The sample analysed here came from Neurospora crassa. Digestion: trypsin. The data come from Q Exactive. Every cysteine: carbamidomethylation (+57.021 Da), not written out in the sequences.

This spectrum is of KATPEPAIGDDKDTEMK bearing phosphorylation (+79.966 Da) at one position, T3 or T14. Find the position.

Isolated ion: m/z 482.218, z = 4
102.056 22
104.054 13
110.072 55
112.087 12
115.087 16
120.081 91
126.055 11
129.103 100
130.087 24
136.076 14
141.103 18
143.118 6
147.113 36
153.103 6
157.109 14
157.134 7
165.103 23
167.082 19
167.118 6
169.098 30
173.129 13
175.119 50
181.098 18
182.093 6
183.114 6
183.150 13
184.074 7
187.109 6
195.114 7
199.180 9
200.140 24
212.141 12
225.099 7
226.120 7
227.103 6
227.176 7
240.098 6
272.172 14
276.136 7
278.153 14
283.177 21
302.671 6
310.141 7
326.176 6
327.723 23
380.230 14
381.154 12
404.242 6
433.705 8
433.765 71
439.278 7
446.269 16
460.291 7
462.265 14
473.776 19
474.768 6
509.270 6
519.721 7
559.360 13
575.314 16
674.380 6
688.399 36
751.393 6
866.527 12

T3 is the modified position, so the peptide reads KAT[Phospho]PEPAIGDDKDTEMK. Compatible with b3 at 381.154, y7 2+ at 433.705 and y9 2+ at 519.721: T3. Not compatible: T14.

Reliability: 99%
Assigned peaks:
102.056  imm. E
104.054  imm. M
129.103  y1-H2O
130.087  y1-NH3
147.113  y1
183.114  b2-NH3
200.140  b2
278.153  y2
283.177  b3-H3PO4
380.230  b4-H3PO4
381.154  b3
433.705  y7 2+
509.270  b5-H3PO4
519.721  y9 2+